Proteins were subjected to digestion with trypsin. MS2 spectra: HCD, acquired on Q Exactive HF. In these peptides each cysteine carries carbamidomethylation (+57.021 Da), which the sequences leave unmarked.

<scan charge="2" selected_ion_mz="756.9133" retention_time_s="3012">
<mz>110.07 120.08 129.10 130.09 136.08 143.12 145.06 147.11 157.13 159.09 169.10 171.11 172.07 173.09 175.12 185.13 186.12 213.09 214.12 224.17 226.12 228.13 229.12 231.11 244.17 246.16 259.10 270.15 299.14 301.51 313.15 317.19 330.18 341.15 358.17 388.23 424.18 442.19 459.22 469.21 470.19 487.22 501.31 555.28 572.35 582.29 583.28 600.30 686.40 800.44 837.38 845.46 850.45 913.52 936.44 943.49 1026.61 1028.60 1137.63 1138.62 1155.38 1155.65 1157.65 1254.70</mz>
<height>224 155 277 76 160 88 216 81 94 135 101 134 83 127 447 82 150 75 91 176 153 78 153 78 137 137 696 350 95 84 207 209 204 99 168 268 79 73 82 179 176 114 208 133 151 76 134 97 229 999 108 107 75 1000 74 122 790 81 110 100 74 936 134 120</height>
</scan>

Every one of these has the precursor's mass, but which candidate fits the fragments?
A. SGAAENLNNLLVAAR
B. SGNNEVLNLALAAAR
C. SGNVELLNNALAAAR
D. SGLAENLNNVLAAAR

Answer: C, SGNVELLNNALAAAR.

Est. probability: 0.99
Ions assigned: y1 +R = 175.12, y2 +A = 246.16, y3 +A = 317.19, y4 +A = 388.23, y5 +L = 501.31, y6 +A = 572.35, y7 +N = 686.40, y8 +N = 800.44, y9 +L = 913.52, y10 +L = 1026.61, y11 +E = 1155.65, b2 +SG = 145.06, b3 +N = 259.10, b4 +V = 358.17, b5 +E = 487.22, b6 +L = 600.30, y11-H2O = 1137.63, y11-NH3 = 1138.62, b4-NH3 = 341.15, b5-H2O = 469.21, b5-NH3 = 470.19, b6-H2O = 582.29, b6-NH3 = 583.28, a3 = 231.11, a4 = 330.18, a5 = 459.22, internal AL-CO = 157.13, internal GN = 172.07, internal AL = 185.13, internal NV-CO = 186.12, internal NV = 214.12, internal LN = 228.13, internal VE = 229.12